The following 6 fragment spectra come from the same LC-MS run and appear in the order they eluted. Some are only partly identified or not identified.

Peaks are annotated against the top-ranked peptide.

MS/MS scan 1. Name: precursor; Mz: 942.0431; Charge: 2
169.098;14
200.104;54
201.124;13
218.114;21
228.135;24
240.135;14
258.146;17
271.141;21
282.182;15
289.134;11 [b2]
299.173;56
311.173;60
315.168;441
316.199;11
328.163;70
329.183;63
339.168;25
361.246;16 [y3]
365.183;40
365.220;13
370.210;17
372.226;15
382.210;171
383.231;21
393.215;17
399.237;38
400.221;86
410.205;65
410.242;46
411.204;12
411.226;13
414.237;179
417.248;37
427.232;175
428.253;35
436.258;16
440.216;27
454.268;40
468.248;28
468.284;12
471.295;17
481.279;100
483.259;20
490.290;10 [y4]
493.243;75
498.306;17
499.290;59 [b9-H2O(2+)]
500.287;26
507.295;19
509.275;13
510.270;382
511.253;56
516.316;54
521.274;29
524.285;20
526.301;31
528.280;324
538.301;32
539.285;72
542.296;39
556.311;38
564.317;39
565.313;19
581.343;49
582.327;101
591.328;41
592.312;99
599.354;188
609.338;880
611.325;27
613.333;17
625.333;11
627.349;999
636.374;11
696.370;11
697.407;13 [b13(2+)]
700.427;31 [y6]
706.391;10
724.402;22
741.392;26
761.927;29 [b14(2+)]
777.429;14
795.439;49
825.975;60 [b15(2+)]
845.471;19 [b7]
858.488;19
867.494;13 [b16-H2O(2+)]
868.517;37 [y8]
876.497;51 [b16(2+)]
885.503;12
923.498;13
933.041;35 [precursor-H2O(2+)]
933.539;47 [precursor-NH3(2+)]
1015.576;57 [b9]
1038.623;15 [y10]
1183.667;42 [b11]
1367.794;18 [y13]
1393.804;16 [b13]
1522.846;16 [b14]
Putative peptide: KC[+57.0215]KVSNKGLPAPIEKTI
Assignment confidence: 90%

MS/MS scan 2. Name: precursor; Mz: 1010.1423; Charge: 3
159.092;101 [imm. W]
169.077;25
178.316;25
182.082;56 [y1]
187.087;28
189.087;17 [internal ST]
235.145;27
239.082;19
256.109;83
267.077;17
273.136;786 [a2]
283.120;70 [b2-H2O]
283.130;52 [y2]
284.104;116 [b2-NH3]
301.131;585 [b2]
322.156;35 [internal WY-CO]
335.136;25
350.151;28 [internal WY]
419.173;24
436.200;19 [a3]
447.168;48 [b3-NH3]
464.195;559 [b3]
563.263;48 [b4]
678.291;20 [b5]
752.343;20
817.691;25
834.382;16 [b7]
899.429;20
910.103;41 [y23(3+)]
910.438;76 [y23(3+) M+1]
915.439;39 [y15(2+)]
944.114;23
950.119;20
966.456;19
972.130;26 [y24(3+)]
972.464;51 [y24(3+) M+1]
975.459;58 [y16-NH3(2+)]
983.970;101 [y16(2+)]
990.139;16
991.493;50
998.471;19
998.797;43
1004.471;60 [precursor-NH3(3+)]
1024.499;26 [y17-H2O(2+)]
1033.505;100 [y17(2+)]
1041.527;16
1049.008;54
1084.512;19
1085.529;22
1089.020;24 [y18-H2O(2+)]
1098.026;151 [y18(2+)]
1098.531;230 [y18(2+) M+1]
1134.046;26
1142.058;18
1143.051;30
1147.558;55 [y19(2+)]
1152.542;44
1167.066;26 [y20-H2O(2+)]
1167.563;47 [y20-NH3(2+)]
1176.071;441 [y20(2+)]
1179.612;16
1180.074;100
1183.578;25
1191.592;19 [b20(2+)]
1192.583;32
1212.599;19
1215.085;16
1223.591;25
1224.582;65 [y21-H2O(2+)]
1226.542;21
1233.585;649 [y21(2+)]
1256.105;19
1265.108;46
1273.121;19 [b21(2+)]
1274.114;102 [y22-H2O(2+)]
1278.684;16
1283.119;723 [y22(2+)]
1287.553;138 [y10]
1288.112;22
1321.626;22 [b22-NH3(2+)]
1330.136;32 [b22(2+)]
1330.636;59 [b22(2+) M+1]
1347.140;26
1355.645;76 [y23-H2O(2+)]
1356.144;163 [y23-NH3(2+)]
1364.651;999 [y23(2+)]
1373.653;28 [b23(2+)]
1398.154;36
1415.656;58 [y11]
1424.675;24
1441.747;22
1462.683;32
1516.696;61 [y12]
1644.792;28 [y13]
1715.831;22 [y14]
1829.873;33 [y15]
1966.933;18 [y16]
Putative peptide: NWYVDGVEVHNAKTKPREEQ[+0.9840]YNSTY
Assignment confidence: 40%
Lower-ranked matches: NWYVDGVEVHNAKTKPREEQYN[+0.9840]STY (30%)
The peaks do not settle the modification site.

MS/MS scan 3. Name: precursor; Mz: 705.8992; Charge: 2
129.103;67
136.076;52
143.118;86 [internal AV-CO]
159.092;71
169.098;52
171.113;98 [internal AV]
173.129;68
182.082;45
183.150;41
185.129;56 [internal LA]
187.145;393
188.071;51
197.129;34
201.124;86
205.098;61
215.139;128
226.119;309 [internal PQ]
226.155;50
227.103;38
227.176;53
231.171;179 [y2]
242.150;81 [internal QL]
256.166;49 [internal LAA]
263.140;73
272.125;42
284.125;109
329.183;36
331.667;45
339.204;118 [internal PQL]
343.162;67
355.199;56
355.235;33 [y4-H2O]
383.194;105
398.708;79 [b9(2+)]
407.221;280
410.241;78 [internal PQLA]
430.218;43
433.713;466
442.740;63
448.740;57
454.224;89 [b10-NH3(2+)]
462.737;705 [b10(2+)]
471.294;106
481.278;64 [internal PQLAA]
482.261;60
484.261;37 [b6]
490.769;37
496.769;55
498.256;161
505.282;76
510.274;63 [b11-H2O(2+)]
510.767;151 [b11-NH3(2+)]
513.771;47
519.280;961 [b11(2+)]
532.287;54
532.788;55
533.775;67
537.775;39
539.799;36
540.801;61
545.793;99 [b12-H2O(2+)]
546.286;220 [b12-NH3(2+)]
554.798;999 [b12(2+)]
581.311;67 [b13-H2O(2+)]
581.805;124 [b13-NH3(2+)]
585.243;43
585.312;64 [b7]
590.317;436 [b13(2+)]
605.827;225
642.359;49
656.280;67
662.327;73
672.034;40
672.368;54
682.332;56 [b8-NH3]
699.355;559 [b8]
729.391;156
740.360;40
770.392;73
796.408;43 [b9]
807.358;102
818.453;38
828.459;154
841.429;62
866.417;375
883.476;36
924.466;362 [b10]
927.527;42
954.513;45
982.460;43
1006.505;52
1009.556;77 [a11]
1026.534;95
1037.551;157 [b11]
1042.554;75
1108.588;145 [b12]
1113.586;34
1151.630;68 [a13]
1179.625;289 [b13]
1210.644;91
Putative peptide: GAGARATNPQLAAVL as its M+1 isotope
Assignment confidence: 99%

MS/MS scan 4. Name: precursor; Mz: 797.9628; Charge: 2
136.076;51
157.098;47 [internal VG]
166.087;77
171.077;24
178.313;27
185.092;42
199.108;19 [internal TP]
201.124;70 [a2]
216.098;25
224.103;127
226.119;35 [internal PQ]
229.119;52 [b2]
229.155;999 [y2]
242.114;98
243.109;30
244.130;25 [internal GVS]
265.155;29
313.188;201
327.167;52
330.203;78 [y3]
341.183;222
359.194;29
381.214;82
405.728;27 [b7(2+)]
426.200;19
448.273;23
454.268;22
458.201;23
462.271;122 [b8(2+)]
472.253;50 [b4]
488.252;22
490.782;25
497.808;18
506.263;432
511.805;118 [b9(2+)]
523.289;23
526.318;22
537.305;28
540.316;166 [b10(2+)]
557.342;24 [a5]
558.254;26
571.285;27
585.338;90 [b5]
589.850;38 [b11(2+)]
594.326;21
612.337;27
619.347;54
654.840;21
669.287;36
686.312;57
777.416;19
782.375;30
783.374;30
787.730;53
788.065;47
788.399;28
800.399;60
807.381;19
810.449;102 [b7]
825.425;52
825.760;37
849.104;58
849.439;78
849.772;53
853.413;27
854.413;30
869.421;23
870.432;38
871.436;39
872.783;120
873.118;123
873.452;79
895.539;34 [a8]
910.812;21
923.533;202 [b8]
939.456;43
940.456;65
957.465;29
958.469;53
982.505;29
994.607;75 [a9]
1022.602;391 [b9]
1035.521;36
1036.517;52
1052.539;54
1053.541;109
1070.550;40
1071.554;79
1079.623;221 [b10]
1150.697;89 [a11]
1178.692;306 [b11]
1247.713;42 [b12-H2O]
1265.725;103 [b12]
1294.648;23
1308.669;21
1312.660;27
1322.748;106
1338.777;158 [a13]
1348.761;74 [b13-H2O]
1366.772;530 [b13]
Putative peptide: DLSRLPQLVGVSTPL
Assignment confidence: 99%

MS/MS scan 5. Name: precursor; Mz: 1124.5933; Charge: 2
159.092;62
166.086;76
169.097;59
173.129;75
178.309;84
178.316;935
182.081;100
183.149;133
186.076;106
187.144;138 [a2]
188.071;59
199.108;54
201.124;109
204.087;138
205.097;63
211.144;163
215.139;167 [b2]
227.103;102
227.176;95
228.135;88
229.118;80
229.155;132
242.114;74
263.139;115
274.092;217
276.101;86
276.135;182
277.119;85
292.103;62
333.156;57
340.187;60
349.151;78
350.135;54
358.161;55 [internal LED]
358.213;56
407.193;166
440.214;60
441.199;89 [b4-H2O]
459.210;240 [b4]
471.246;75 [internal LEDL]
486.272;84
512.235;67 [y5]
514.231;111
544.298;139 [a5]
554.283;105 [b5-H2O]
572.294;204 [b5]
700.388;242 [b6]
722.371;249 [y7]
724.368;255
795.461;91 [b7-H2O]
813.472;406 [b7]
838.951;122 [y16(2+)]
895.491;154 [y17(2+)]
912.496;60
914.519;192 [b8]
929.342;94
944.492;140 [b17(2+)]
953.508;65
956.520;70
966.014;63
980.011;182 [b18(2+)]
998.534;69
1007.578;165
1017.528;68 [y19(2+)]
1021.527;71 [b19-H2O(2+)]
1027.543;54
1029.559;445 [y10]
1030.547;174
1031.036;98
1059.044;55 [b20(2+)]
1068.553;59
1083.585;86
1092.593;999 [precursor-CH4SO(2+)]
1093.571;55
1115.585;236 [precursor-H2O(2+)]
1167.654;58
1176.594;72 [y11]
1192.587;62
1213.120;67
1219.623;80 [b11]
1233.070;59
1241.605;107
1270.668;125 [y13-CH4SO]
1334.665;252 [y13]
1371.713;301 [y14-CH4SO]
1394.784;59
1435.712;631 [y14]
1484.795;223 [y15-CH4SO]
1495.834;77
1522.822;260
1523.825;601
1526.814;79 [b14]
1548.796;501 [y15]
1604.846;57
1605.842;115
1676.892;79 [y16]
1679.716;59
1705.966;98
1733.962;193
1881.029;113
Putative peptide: TLEDLKITGTM[+15.9949]PPLPLEATGL and a sodium ion in place of a proton (+21.982 Da), position not fixed by the fragments
Assignment confidence: 90%

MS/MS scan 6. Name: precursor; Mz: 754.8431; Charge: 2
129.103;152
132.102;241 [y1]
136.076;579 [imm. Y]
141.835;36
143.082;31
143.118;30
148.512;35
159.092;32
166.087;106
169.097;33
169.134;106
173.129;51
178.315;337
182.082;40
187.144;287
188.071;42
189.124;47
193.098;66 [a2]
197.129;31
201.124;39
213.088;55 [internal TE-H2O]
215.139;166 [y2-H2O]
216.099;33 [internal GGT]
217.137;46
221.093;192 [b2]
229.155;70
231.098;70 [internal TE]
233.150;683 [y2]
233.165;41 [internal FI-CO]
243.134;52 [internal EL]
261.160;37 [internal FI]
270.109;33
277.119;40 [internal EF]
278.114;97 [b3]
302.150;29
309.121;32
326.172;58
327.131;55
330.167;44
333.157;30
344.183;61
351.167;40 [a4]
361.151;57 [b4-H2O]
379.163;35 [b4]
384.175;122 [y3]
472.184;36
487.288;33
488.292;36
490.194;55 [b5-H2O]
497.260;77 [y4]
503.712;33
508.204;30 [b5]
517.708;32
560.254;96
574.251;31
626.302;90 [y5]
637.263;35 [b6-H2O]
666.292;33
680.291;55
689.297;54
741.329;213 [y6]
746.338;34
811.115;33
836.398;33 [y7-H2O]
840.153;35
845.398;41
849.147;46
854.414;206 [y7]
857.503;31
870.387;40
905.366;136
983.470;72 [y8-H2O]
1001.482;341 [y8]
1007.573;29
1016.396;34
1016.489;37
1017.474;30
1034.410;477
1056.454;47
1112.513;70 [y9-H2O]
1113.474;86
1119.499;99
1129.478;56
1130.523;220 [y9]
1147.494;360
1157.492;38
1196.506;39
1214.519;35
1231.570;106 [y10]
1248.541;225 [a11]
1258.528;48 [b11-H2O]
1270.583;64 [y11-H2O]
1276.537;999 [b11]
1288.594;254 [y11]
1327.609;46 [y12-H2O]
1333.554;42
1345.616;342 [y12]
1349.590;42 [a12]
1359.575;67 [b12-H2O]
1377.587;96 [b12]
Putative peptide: YGGTEFIDELETL, carrying a sodium ion in place of a proton (+21.982 Da) at an undetermined site
Assignment confidence: 90%

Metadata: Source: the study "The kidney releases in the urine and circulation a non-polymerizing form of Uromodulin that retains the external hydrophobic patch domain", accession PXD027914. Taxonomy: Homo sapiens. The sample: method: Orbitrap Fusion Lumos, chymotrypsin digest, EThcD. Protease for the digest: chymotrypsin. Fragmentation: HCD.